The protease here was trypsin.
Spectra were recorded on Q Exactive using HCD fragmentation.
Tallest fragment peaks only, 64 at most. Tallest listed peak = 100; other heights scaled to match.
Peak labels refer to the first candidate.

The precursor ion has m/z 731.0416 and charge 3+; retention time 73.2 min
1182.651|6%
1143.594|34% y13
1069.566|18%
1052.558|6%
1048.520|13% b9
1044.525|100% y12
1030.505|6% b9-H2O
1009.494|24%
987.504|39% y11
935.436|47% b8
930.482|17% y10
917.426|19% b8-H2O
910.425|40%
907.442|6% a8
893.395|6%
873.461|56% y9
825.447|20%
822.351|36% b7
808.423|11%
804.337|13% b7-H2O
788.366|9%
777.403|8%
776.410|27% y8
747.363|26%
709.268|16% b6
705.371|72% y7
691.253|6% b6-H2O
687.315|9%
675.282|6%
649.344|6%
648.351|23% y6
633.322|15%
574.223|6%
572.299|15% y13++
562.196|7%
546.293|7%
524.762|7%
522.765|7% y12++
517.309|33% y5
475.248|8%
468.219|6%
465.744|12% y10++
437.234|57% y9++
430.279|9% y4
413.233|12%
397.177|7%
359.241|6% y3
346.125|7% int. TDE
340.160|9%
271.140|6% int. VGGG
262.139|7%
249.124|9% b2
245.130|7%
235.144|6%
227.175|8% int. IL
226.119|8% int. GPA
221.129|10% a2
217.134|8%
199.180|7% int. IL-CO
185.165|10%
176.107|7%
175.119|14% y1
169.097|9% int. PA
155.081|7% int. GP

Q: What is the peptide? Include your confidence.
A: FTDETDILIVGGGPAGMSAAIR
Confidence: almost certain, 99%
Not ruled out: nothing close

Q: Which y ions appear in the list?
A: y1, y3, y4, y5, y6, y7, y8, y9, y10, y11, y12 and y13.

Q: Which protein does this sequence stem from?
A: Electron transfer flavoprotein-ubiquinone oxidoreductase (PSYICH_LOCUS3853, A0A9P0CIP4), residues 48 to 69.

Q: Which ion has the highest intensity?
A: m/z 1044.525, ion y12, the last 12 residues (GGGPAGMSAAIR), charge 1+.

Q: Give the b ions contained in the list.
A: b2, b6, b7, b8 and b9.